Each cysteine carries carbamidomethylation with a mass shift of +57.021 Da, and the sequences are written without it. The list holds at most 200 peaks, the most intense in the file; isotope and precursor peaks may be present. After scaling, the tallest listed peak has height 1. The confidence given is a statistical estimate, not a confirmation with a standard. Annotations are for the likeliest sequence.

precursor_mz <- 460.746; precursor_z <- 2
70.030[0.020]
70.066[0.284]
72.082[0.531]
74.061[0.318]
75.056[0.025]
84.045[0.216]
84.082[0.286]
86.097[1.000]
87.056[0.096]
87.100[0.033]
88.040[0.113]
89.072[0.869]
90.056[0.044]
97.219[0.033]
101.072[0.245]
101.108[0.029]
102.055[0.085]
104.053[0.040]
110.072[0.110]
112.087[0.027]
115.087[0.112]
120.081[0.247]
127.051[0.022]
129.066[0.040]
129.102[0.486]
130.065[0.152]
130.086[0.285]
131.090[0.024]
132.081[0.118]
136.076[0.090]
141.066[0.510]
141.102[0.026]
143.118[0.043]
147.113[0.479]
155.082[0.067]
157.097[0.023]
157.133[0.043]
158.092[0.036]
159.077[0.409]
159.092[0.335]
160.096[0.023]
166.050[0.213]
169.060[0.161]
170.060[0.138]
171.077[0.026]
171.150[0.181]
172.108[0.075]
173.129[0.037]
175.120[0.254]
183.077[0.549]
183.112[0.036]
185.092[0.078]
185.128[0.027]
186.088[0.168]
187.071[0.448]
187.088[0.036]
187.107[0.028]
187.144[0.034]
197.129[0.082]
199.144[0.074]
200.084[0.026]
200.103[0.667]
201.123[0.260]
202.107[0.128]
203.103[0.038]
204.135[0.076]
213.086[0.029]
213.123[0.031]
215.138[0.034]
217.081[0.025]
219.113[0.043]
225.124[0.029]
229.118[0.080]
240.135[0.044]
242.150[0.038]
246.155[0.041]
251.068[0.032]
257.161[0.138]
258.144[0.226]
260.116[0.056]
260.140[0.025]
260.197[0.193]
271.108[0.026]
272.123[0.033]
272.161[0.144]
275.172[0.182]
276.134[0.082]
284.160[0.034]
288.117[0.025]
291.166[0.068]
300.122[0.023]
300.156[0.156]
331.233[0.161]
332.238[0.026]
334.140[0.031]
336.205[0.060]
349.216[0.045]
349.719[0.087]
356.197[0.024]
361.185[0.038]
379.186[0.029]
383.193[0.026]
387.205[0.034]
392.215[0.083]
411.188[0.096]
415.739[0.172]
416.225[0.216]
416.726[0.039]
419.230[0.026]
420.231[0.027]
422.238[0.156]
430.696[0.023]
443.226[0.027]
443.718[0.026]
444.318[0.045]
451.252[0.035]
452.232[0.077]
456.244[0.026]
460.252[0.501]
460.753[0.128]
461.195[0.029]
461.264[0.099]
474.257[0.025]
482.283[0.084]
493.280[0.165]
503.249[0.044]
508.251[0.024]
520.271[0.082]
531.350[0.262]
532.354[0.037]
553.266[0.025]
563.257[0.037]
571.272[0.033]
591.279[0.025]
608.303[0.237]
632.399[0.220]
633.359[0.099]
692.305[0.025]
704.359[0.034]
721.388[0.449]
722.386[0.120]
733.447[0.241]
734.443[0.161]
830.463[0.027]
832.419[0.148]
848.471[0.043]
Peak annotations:
- 147.113: y1 +K
- 275.172: y2 +Q
- 422.238: y3 +F
- 493.280: y4 +A
- 608.303: y5 +D
- 721.388: y6 +L
- 200.103: b2 +AQ
- 129.102: y1-H2O
- 130.086: y1-NH3
- 257.161: y2-H2O
- 258.144: y2-NH3
- 591.279: y5-NH3
- 704.359: y6-NH3
- 832.419: y7-NH3
- 416.225: y7-H2O(2+)
- 183.077: b2-NH3
- 411.188: b4-NH3
- 172.108: a2
- 452.232: prec-NH3(2+)
- 300.156: LDA internal
- 334.140: DAF internal
- 84.045: Imm-Q-NH3
- 84.082: Imm-K-NH3
- 86.097: Imm-L/I
- 88.040: Imm-D
- 101.072: Imm-Q
- 101.108: Imm-K
- 120.081: Imm-F
- 87.100: Imm-L/I iso1
- 131.090: y1-NH3 iso1
- 416.726: y7-H2O(2+) iso1
- 722.386: y6 iso1
Match: AQLDAFQK (prob. 99%)
Modified residues: none | Monoisotopic mass: 919.4763 Da | From protein: Hydrolase, alpha/beta fold family (MXAN_0220, Q1DFS1) | Location: 99-106 | Protein's organism: Myxococcus xanthus

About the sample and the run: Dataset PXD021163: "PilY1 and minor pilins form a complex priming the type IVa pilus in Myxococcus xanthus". The material is from Myxococcus xanthus DK 1622. Experimental condition: strain: DK1622 derivative. Enzyme: trypsin. Instrument = Q Exactive.